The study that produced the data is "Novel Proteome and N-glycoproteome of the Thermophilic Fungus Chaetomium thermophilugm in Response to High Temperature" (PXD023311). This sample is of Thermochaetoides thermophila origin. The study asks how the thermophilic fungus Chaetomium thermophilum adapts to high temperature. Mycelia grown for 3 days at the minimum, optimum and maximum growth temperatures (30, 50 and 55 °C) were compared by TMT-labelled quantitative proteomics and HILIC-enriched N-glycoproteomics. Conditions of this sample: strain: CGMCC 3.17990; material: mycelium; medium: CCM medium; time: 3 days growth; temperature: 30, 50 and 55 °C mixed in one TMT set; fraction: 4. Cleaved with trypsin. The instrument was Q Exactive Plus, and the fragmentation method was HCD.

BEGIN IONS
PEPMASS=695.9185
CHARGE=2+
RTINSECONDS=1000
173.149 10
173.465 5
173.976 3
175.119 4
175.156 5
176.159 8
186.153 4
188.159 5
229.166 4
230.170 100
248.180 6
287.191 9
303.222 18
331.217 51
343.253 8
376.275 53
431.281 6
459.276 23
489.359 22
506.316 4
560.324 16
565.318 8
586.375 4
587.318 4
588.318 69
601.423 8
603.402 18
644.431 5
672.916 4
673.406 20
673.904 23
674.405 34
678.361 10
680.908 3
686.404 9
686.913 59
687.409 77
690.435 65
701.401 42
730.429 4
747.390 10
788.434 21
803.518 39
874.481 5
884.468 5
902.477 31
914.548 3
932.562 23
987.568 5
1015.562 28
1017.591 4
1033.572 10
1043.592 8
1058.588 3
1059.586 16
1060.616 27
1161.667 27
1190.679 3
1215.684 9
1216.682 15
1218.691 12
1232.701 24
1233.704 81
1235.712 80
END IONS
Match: [TMT6plex]-TQEISNLK[TMT6plex], probability 0.99
Modifications: a TMT 6/10/11-plex tag on the N-terminus and a TMT 6/10/11-plex tag on K8 | Chemical formula: C55[13C]8H109N13[15N]2O19 | Theoretical neutral mass: 1389.8233 Da | Error: -0.6 ppm | Matched intensity: 64% | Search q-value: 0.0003
Peaks accounted for: intact tag 230.170 | a1 303.222 | b1 331.217 | y1 376.275 | a2 431.281 | b2 459.276 | y2 489.359 | a3 560.324 | y3-NH3 586.375 | b3 588.318 | y3 603.402 | y4-NH3 673.406 | precursor-H2O²⁺ 686.913 | precursor-NH3²⁺ 687.409 | y4 690.435 | b4 701.401 | b5 788.434 | y5 803.518 | a6 874.481 | b6-H2O 884.468 | b6 902.477 | y6-H2O 914.548 | y6 932.562 | a7 987.568 | b7 1015.562 | y7-NH3 1043.592 | y7 1060.616